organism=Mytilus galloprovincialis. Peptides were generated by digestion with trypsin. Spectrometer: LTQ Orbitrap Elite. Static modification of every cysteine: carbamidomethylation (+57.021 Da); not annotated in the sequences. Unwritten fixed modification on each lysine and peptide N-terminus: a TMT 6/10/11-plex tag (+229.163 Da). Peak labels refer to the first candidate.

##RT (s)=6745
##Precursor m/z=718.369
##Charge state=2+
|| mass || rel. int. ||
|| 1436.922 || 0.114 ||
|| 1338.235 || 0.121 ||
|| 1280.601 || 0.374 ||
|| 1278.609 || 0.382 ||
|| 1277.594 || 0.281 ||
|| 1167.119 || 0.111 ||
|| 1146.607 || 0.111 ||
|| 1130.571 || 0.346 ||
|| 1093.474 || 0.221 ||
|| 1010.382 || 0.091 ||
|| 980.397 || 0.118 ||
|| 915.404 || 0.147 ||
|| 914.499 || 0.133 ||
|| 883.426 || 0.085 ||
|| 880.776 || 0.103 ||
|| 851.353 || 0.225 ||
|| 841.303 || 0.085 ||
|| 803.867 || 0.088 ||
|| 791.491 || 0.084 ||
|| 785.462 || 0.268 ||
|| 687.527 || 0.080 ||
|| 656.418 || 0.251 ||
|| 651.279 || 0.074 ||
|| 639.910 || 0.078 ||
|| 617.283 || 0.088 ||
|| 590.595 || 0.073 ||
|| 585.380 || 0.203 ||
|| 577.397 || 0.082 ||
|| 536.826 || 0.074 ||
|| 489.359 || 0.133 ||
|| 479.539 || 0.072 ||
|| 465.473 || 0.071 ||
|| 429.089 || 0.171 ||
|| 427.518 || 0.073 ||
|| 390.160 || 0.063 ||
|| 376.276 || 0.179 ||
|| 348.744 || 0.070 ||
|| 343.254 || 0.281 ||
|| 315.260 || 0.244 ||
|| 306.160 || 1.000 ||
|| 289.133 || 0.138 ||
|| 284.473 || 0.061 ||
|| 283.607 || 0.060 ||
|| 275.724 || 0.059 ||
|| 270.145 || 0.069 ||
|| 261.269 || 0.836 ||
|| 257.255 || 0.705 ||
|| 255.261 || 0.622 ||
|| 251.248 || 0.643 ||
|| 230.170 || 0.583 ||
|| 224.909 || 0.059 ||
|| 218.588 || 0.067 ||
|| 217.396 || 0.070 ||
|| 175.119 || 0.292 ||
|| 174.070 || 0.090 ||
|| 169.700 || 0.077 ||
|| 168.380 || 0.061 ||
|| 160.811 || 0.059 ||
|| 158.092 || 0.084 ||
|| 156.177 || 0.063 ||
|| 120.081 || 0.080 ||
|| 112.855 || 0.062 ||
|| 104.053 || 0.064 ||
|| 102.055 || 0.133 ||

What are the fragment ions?
175.119 y1 +R, 306.160 y2 +M, 651.279 y5 +ETN[Deamidated], 851.353 y7 +AE, 980.397 y8 +E, 1093.474 y9 +L, 343.254 b1 +L, 585.380 b3 +LE, 656.418 b4 +A, 785.462 b5 +E, 914.499 b6 +E, 1130.571 b8 +TN[Deamidated], 158.092 y1-NH3, 289.133 y2-NH3, 315.260 a1, 102.055 imm. E, 104.053 imm. M, 230.170 intact tag

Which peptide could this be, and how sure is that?
  LLEAEETN[Deamidated]MR [very strong]

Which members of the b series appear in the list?
b1, b3, b4, b5, b6 and b8.